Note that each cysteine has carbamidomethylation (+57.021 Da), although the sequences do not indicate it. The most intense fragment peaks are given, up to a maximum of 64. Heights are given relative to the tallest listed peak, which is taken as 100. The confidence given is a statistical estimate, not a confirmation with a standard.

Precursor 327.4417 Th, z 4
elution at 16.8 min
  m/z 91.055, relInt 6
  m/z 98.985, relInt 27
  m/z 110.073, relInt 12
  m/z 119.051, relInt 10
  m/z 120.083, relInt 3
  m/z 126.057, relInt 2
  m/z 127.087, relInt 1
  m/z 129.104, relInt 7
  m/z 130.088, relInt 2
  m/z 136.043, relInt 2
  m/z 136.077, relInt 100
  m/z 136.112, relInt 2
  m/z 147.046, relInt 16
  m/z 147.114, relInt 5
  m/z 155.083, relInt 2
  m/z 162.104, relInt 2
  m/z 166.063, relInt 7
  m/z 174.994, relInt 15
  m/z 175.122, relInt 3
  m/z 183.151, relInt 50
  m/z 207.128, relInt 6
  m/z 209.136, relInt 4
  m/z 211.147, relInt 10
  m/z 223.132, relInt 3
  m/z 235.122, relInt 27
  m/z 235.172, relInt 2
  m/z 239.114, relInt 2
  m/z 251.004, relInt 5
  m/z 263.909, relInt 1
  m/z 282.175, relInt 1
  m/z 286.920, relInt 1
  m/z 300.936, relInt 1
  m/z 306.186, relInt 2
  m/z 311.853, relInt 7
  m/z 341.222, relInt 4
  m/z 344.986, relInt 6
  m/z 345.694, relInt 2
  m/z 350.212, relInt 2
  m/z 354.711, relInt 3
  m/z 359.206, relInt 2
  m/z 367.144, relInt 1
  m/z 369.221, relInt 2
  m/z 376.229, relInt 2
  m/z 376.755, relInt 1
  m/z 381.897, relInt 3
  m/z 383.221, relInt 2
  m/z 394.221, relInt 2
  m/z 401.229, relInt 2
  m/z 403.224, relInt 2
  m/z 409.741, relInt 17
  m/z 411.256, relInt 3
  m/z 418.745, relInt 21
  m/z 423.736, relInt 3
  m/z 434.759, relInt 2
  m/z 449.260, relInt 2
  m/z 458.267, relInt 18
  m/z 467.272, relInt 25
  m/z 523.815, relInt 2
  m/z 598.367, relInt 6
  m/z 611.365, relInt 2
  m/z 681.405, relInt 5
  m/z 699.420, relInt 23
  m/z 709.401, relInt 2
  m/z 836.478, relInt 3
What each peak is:
y1	147.114
y3	341.222
y5	598.367
y6	699.420
y6 2+	350.212
y7	836.478
y7 2+	418.745
y8 2+	467.272
y8 3+	311.853
y9 2+	523.815
y10 3+	381.897
y1-H2O	129.104
y1-NH3	130.088
y6-H2O	681.405
y7-H2O 2+	409.741
y8-H2O 2+	458.267
int(PI-CO)	183.151
int(PH-CO)	207.128
int(PI)	211.147
int(PH)	235.122
int(HT)	239.114
int(TTR)	359.206
immonium H	110.073
immonium Y	136.077
Best match: YPIPHTTRPPK
Probability correct: 99%
Lower-ranked matches: none
PTMs: none | Precursor error: +14.0 ppm | Explained intensity: 70% | Termini: one end was not made by the enzyme

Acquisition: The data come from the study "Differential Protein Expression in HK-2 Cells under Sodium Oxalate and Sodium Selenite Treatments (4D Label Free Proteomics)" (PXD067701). Taxonomy: Homo sapiens. Sample conditions: strain: HK-2; material: cells. Proteolytic enzyme: trypsin. Measured on Q Exactive (HCD).